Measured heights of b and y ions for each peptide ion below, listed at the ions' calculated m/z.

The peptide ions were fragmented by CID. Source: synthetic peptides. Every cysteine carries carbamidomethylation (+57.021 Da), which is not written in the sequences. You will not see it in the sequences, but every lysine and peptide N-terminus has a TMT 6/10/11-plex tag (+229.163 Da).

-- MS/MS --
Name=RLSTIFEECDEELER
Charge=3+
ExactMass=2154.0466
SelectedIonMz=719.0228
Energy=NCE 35
       m/z  Abundance annotation
   740.869        100     b_10++
   538.819         61      b_7++
   869.911         57     b_12++
   675.331         48        y_5
   990.975         43     b_14++
   603.340         34      b_8++
   950.388         33        y_7
   805.390         30     b_11++
  1079.431         30        y_8
   790.358         25        y_6
   474.297         24      b_6++
   687.435         18        b_4
   417.246         17        y_3
   546.288         16        y_4
   683.355         16      b_9++
   800.519         16        b_5
   926.453         15     b_13++
  1208.474         13        y_9
   386.271         12        b_1
   400.763         12      b_5++
   540.219         10      y_8++
   947.588         10        b_6
   344.221          9      b_4++
  1076.630          9        b_7
  1355.542          8       y_10
   678.275          6     y_10++
   304.162          4        y_2
   475.698          4      y_7++
  1205.673          4        b_8
   734.817          3     y_11++
   586.387          2        b_3
   604.740          2      y_9++
   785.341          2     y_12++
   293.697          1      b_3++
   499.355          1        b_2

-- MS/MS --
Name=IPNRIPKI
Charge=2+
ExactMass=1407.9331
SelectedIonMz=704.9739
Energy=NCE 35
       m/z  Abundance annotation
  1066.693        100        y_7
   343.254         39        b_1
   639.427         36      b_7++
   586.413         31        y_3
   533.850         16      y_7++
   823.535          8        b_5
   710.451          6        b_4
   699.497          5        y_4
   489.360          3        y_2
   554.350          3        b_3
   855.598          2        y_5
   969.641          1        y_6

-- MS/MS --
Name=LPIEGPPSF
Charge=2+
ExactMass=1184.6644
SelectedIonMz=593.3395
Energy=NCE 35
       m/z  Abundance annotation
   682.434        100        b_4
   739.455         88        b_5
   504.245         79        y_5
   447.224         67        y_4
   553.391         67        b_3
   633.288         48        y_6
   843.425         19        y_8
   343.254         17        b_1
   836.508         14        b_6
   350.171         11        y_3
  1020.593          7        b_8
   440.307          3        b_2
   253.118          1        y_2

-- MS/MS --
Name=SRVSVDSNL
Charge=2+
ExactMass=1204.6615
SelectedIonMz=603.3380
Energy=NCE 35
       m/z  Abundance annotation
   437.253        100      b_6++
   547.272         23        y_5
   480.769          5      b_7++
   473.303          2        b_2
   572.372          2        b_3
   873.499          2        b_6
   758.472          1        b_5
   960.531          1        b_7

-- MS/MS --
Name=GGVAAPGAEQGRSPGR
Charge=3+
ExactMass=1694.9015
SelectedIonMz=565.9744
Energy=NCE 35
       m/z  Abundance annotation
   585.356        100        b_5
   514.319         58        b_4
   379.207         49      y_7++
   761.402         38     b_15++
   556.284         26     y_11++
   416.225         23        y_4
   939.510         23        b_9
   443.282         20        b_3
   640.849         18     b_12++
   329.193         17        y_3
   627.321         15     y_13++
   705.366         15     y_15++
   739.430         13        b_7
   591.802         10     y_12++
   684.365         10     b_13++
   810.467         10        b_8
   175.119          6        y_1
   344.213          6        b_2
   287.192          4        b_1
   315.178          4      y_6++
   479.247          4      y_9++
   676.855          4     y_14++
   757.406          4        y_7
   507.757          3     y_10++
   629.348          3        y_6
   286.667          2      y_5++
   732.891          2     b_14++
  1111.560          2       y_11
   232.140          1        y_2
   682.409          1        b_6
  1067.568          1       b_10
  1124.590          1       b_11

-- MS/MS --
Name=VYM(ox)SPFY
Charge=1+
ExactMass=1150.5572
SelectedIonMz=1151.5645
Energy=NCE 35
       m/z  Abundance annotation
   970.491        100        b_6
   726.369         83        b_4
   492.302         48        b_2
   639.337         43        b_3
   513.234         10        y_4
   823.333         10        y_6
   329.150          9        y_2
   426.202          9        y_3
   660.270          1        y_5

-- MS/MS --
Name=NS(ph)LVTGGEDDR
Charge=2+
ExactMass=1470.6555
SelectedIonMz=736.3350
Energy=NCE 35
       m/z  Abundance annotation
   961.458        100        y_9
   749.306         85        y_7
  1182.524         80        b_9
   290.146         78        y_2
   648.258         78        y_6
   723.364         65        b_4
   848.374         50        y_8
  1297.551         33       b_10
  1067.497         26        b_8
   511.211         24        b_2
   591.237         24        y_5
   344.213         23        b_1
   405.173         20        y_3
   824.412         17        b_5
   624.296         12        b_3
   534.215         11        y_4
   938.455         11        b_7
   881.433          8        b_6
   481.233          6      y_9++
   564.732          6     y_10++
   324.633          5      y_6++
   296.122          4      y_5++
   424.691          4      y_8++
  1128.457          4       y_10
   375.157          3      y_7++

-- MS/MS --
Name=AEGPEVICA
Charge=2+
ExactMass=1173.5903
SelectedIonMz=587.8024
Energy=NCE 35
       m/z  Abundance annotation
   925.519        100        b_7
   812.435         44        b_6
   250.086         43        y_2
   363.170         21        y_3
   487.271          7        b_3
   462.238          5        y_4
   713.367          5        b_5
   430.250          4        b_2
   301.207          2        b_1
   745.355          2        y_7
   874.398          2        y_8

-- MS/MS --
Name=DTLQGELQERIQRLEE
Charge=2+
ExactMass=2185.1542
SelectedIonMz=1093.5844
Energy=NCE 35
       m/z  Abundance annotation
   921.489        100     y_15++
  1020.058         31     b_15++
  1072.575         11        y_8
   873.452          7        b_6
   943.532          6        y_7
  1243.637          6        b_9
   955.536          5     b_14++
   870.966          4     y_14++
   898.994          4     b_13++
   986.536          4        b_7
  1313.717          4       y_10
   345.197          3        b_1
   814.424          3     y_13++
  1114.594          3        b_8
   657.362          2     y_10++
   674.347          2        y_5
   687.387          2        b_4
   744.409          2        b_5
   787.431          2        y_6
   820.944          2     b_12++
   446.245          1        b_2
   559.329          1        b_3
   700.373          1     b_10++
   750.394          1     y_12++
  1200.633          1        y_9

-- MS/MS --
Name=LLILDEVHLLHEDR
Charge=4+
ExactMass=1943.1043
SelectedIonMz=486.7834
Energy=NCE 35
       m/z  Abundance annotation
   631.810        100     y_10++
   569.422         62        b_3
   459.237         41    y_11+++
   456.338         30        b_2
   688.352         23     y_11++
   460.241         22      y_7++
   574.296         19      y_9++
   509.775         18      y_8++
   421.542         15    y_10+++
   590.672         12    b_13+++
   682.506          7        b_4
   340.186          5     y_8+++
   383.200          5     y_9+++
   419.188          4        y_3
   797.533          4        b_5
   175.119          3        y_1
   391.711          3      y_6++
   556.247          3        y_4
   638.397          3      b_9++
   669.331          3        y_5
   694.939          3     b_10++
   343.254          2        b_1
   744.894          2     y_12++
   782.416          2        y_6
   926.576          2        b_6
   278.627          1      y_4++
   290.146          1        y_2
   307.163          1     y_7+++
   335.169          1      y_5++
   581.855          1      b_8++

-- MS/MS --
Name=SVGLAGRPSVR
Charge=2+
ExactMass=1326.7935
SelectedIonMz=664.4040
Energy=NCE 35
       m/z  Abundance annotation
   586.376        100        b_4
   458.272         17        y_4
   870.536         11        b_7
  1153.689         10       b_10
   577.348          8     b_10++
   317.202          5        b_1
   416.271          5        b_2
   435.772          4      b_7++
   473.292          4        b_3
   657.413          4        b_5
   527.814          3      b_9++
   614.373          3        y_5
   742.432          3        y_7
   912.537          3        y_9
   714.435          2        b_6
   855.516          2        y_8
  1011.606          2       y_10
   506.307          1     y_10++
   671.395          1        y_6
  1054.621          1        b_9

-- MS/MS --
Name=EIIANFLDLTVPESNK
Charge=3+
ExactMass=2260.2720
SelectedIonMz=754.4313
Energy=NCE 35
       m/z  Abundance annotation
   803.446        100        y_5
   402.227         19      y_5++
   672.882         12     y_10++
   376.276          6        y_1
   577.351          6        y_3
   656.418          6        b_4
   706.393          6        y_4
   490.319          4        y_2
   746.416          4     y_11++
   902.514          4        y_6
  1003.562          4        y_7
  1458.841          4       b_11
   451.761          2      y_6++
   558.827          2      y_8++
   770.461          2        b_5
  1145.640          2        b_8